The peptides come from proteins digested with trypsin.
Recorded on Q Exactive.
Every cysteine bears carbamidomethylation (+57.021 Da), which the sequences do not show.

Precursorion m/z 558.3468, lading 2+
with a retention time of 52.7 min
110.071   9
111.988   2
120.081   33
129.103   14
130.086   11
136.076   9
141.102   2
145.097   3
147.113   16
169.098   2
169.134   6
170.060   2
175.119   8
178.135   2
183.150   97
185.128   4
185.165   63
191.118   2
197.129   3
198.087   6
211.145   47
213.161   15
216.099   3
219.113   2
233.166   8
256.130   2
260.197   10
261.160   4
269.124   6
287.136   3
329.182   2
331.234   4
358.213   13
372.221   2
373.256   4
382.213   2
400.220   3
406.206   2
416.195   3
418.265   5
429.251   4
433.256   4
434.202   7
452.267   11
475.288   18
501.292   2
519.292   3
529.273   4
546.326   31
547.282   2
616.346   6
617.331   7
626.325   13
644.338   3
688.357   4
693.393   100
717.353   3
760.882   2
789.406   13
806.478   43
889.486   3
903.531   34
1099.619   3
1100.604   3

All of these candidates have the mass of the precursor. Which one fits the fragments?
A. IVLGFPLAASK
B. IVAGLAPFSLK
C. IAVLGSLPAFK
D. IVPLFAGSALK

IVPLFAGSALK, choice D. Per candidate, the matched b and y ions number 4 for A, 5 for B, 2 for C and 11 for D.

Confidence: 99%
Ion assignments: 120.081 (Imm-F) | 129.103 (y1-18) | 130.086 (y1-17) | 147.113 (y1) | 169.134 (internal VP-28) | 183.150 (internal PL-28) | 185.128 (internal AL) | 185.165 (a2) | 191.118 (internal FA-28) | 197.129 (internal VP) | 198.087 (internal AGS-18) | 211.145 (internal PL) | 213.161 (b2) | 216.099 (internal AGS) | 219.113 (internal FA) | 233.166 (internal LF-28) | 260.197 (y2) | 261.160 (internal LF) | 287.136 (internal AGSA) | 329.182 (internal GSAL) | 331.234 (y3) | 358.213 (internal PLF) | 418.265 (y4) | 429.251 (internal PLFA) | 452.267 (y9^2) | 475.288 (y5) | 546.326 (y6) | 693.393 (y7) | 806.478 (y8) | 903.531 (y9)